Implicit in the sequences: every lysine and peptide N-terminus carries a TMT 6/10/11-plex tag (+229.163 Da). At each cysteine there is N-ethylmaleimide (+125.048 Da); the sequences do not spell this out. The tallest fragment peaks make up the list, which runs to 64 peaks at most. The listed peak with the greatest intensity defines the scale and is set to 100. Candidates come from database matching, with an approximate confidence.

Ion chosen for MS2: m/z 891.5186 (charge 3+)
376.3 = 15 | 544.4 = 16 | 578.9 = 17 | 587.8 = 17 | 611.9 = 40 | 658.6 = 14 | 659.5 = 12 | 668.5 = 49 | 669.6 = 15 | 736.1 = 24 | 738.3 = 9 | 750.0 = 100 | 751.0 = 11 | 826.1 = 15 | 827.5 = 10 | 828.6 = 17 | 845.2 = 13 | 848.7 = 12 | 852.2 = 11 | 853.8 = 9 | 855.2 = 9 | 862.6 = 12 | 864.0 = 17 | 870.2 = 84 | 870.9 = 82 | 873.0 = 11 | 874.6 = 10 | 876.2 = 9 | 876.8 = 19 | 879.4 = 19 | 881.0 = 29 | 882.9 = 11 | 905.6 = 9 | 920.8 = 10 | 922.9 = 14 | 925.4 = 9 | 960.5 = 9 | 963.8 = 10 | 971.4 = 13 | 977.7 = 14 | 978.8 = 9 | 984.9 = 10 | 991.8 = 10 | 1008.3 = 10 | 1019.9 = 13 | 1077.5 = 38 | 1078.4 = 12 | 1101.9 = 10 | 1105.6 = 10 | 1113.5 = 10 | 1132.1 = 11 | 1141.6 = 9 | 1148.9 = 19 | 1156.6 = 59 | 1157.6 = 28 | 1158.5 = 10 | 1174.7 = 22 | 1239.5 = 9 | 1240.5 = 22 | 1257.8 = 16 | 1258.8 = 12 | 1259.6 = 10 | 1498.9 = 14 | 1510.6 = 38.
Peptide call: QLKPPAELYPED[Dehydrated]INTFK (tentative) / QLKPPAELYPE[Dehydrated]DINTFK (speculative) / QLKPPAELYPEDINT[Dehydrated]FK (speculative)
From protein: MICOS complex subunit Mic60 (Immt, Q8CAQ8)
Residues: 672-688
Neutral mass: 2671.534 Da
Fragment ions (top candidate):
m/z 376.3: y1
m/z 587.8: y8 2+
m/z 611.9: b7 2+
m/z 668.5: b8 2+
m/z 738.3: y4
m/z 750.0: b9 2+
m/z 826.1: y12 2+
m/z 828.6: b3
m/z 874.6: y13 2+
m/z 922.9: y14 2+
m/z 1077.5: y7
m/z 1078.4: y7 iso1
m/z 1101.9: y15 2+
m/z 1174.7: y8
m/z 1498.9: b9

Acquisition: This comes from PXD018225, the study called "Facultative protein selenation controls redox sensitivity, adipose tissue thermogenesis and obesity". The sample originates from Mus musculus. Digestion of the proteins employed trypsin. Instrument and fragmentation method: LTQ Orbitrap Velos, CID. MS2 resolution: low (0.5 m/z tolerance).